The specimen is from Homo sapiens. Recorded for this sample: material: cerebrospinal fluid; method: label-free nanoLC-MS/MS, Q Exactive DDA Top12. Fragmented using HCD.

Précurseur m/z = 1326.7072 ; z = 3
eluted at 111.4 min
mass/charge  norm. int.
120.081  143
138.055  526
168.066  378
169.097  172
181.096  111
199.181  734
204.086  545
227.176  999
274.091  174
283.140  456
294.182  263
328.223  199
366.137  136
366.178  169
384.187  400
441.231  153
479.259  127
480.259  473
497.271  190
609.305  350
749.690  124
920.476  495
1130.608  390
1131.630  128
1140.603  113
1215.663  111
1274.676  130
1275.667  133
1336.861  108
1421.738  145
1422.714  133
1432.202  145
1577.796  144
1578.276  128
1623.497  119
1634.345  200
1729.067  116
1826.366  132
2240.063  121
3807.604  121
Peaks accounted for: 294.182 -> y2, 480.259 -> y3, 609.305 -> y4, 920.476 -> y7, 1130.608 -> y9, 1274.676 -> y11, 1421.738 -> y12, 1577.796 -> y27 2+, 1634.345 -> y28 2+, 227.176 -> b2, 328.223 -> b3, 1215.663 -> b11, 199.181 -> a2, 169.097 -> internal-PA, 283.140 -> internal-PAN, 366.178 -> internal-AFF, 384.187 -> internal-TPAN, 441.231 -> internal-PTIE, 497.271 -> internal-PANTL, 120.081 -> imm. F
Candidates:
1) ILTPANTLYQ(deam)VIANRPALLDC(cam)AFFGSPLPTIEWFK | 0.75
2) ILTPANTLYQVIANRPALLDC(cam)AFFGSPLPTIEWFK via the M+1 peak | 0.05
3) ILTPANTLYQVIAN(deam)RPALLDC(cam)AFFGSPLPTIEWFK | 0.05
Species: Homo sapiens
Precursor neutral mass: 3977.100 Da